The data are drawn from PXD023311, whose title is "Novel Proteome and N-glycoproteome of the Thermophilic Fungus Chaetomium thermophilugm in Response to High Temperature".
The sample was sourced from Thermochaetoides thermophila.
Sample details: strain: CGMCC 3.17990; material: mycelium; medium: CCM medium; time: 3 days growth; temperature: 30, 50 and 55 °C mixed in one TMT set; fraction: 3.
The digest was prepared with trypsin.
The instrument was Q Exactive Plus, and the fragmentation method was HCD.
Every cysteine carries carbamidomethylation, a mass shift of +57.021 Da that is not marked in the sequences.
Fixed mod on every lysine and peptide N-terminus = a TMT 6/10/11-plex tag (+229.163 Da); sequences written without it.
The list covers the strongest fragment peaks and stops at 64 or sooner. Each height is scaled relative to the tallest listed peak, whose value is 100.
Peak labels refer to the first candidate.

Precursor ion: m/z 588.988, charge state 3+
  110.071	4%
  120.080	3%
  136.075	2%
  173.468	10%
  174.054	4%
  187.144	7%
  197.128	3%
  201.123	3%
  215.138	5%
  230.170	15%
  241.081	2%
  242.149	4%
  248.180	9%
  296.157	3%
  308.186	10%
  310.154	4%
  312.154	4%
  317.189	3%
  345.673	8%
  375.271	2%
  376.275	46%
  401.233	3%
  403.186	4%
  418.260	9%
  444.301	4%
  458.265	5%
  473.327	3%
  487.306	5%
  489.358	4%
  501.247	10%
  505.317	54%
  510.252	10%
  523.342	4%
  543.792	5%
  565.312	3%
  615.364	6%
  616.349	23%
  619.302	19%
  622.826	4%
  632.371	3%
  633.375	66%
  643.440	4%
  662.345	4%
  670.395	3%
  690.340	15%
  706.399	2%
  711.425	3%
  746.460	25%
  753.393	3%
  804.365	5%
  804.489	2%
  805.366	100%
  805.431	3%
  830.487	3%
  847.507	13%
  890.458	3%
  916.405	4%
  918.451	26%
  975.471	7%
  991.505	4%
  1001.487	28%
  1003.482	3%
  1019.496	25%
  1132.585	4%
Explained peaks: 376.275 is y(1) +K | 505.317 is y(2) +E | 633.375 is y(3) +Q | 317.189 is y(3)++ | 746.460 is y(4) +L | 847.507 is y(5) +T | 401.233 is b(2) +GN | 619.302 is b(3) +W(+31.99) | 690.340 is b(4) +A | 805.366 is b(5) +D | 918.451 is b(6) +L | 1019.496 is b(7) +T | 1132.585 is b(8) +L | 487.306 is y(2)-H2O | 615.364 is y(3)-H2O | 616.349 is y(3)-NH3 | 308.186 is y(3)-H2O++ | 830.487 is y(5)-NH3 | 565.312 is y(8)-NH3++ | 1001.487 is b(7)-H2O | 662.345 is a(4) | 890.458 is a(6) | 991.505 is a(7) | 187.144 is internal-LT-CO | 197.128 is internal-LT-H2O | 215.138 is internal-LT | 242.149 is internal-LQ | 230.170 is whole tag
Plausible peptides: {"GNW(+31.99)ADLTLQEK": "good"}
Chemical formula: C72[13C]8H127N17[15N]2O25
Monoisotopic mass: 1763.9460 Da
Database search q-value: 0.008
Measured neutral mass: 1763.942 Da
Stretches of unproven order: G1-N2